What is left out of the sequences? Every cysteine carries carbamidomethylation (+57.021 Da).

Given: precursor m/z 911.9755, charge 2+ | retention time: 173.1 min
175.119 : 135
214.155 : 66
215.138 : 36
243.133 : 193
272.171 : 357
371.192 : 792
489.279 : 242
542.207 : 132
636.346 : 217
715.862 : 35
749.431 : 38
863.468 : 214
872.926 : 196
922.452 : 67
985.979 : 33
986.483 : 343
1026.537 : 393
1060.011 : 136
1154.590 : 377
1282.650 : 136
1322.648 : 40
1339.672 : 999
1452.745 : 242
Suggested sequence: LEQIGQQYNLFSQVR [secure, 99%]
Mods: none; Theoretical neutral mass: 1821.9373 Da; Share of listed intensity explained: 75%; From protein: Acetylornithine aminotransferase (argD, P59319); Organism: Pseudomonas putida; Neutral mass: 1821.936 Da; Residues the ladder does not order: L1-E2, S12-V14
Peaks accounted for:
1339.672 y11
371.192 b3
1026.537 y8
1154.590 y9
489.279 y4
1452.745 y12
636.346 y5
863.468 y7
243.133 b2
1282.650 y10
175.119 y1
1322.648 y11-NH3
749.431 y6
215.138 a2

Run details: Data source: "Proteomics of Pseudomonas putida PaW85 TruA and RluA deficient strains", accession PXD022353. Taxon: Pseudomonas putida KT2440. Sample conditions: strain: PaW85 (KT2440 isogenic); material: whole cells; genotype: wild type; medium: M9 glucose + casamino acids; time: mid-log phase. Proteolytic enzyme: trypsin. Data acquired on LTQ Orbitrap XL.